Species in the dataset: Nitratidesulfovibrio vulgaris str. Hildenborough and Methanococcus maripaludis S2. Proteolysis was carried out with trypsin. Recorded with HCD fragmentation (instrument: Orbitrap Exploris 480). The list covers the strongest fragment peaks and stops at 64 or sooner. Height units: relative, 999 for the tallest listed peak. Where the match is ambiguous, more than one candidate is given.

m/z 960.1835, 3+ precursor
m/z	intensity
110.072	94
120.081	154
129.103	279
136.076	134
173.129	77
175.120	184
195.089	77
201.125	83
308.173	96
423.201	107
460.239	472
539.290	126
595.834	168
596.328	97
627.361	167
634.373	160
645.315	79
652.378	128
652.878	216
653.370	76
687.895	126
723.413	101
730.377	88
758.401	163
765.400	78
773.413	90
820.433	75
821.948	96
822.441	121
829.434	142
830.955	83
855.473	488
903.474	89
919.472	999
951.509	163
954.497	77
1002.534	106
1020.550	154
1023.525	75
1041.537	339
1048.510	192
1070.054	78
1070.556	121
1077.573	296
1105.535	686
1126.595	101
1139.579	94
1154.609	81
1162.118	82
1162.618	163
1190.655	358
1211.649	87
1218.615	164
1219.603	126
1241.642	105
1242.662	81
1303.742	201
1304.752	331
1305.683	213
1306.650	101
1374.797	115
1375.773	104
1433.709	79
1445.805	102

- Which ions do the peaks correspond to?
  y8: 919.472
y10: 1105.535
y8-CH4SO: 855.473
y8++: 460.239
b12: 1190.655
y10-CH4SO: 1041.537
b11: 1077.573
b13: 1303.742
y9: 1048.510
y1: 175.120
b12++: 595.834
y11: 1218.615
b6: 634.373
b10: 1020.550
b13++: 652.378
b14++: 687.895
b11++: 539.290
b17-NH3++: 822.441
b14: 1374.797
y3: 423.201
b10-H2O: 1002.534
b15: 1445.805
b15++: 723.413
b3: 308.173
b17-H2O++: 821.948
Imm-H: 110.072
b9-H2O: 903.474
TV internal: 201.125
b17++: 830.955
y13: 1433.709
y6: 765.400
b2: 195.089
p-NH3+++: 954.497
TV-CO internal: 173.129
b8: 820.433

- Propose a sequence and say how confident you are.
  GHIVNIGETVGIIAAQSIGEPGTQLTM[Oxidation]R - firm